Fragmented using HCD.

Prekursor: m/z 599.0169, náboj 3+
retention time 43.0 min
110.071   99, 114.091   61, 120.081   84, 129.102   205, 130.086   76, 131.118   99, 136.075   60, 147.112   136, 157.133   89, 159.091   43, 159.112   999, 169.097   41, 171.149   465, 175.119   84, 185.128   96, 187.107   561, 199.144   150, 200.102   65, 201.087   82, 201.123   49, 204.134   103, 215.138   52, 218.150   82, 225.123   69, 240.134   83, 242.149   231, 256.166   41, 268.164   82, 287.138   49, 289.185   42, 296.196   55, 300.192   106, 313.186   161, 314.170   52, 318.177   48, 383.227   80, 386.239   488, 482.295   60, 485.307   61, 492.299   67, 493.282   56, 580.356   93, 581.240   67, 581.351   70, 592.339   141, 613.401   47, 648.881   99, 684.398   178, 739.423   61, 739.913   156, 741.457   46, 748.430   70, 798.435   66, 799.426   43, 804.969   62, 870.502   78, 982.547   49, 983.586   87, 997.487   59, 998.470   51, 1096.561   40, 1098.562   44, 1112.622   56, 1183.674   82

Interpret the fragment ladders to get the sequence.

Precursor record: m/z 599.0169 | charge 3+ | neutral mass 1794.029 Da.

y series | from C-terminus | start H2O + H+ (19.018):
y1 147.112: +128.094 = K
y2 218.150: +71.038 = A
y3 289.185: +71.035 = A
y4 386.239: +97.054 = P
y5 485.307: +99.068 = V
y6 613.401: +128.094 = K
y7 741.457: +128.056 = Q
y8 870.502: +129.045 = E
y9 983.586: +113.084 = L/I
y10 1112.622: +129.036 = E
y11 1183.674: +71.052 = A
MH+ minus the last y ion: 611.36 = unidentified residues

Reading the b ions from the N-terminus, with a proton (1.007) as the start:
b2 187.107: +186.100 = a gap, perhaps S + V
b3 300.192: +113.085 = L/I

Between the cleavages of b 300.192 and y 1183.674, by the precursor mass: 312.18 = unidentified residues

Together the steps give <186.100>L<312.18>AELEQKVPAAK, with each open stretch written as its mass. Read L as L or I.

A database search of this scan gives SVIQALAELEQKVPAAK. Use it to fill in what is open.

186.100: SV, 186.100 by calculation
312.18: QAL, 312.180 by calculation
The whole peptide comes to 1794.025 Da, against 1794.029 measured.

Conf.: very high, 99%
Fragment ions:
| m/z | ion |
|---|---|
| 129.102 | y1-H2O |
| 130.086 | y1-NH3 |
| 147.112 | y1 |
| 157.133 | internal-AL-CO |
| 159.112 | a2 |
| 169.097 | b2-H2O |
| 185.128 | internal-AL |
| 187.107 | b2 |
| 200.102 | internal-QA |
| 201.087 | internal-AE |
| 201.123 | y2-NH3 |
| 218.150 | y2 |
| 240.134 | internal-PAA |
| 242.149 | internal-IQ |
| 256.166 | internal-ALA |
| 268.164 | internal-VPA |
| 289.185 | y3 |
| 300.192 | b3 |
| 313.186 | internal-IQA |
| 314.170 | internal-LAE |
| 386.239 | y4 |
| 485.307 | y5 |
| 492.299 | y9++ |
| 592.339 | y11++ |
| 613.401 | y6 |
| 648.881 | y12++ |
| 684.398 | y13++ |
| 739.423 | y14-H2O++ |
| 739.913 | y14-NH3++ |
| 741.457 | y7 |
| 748.430 | y14++ |
| 804.969 | y15++ |
| 870.502 | y8 |
| 983.586 | y9 |
| 1112.622 | y10 |
| 1183.674 | y11 |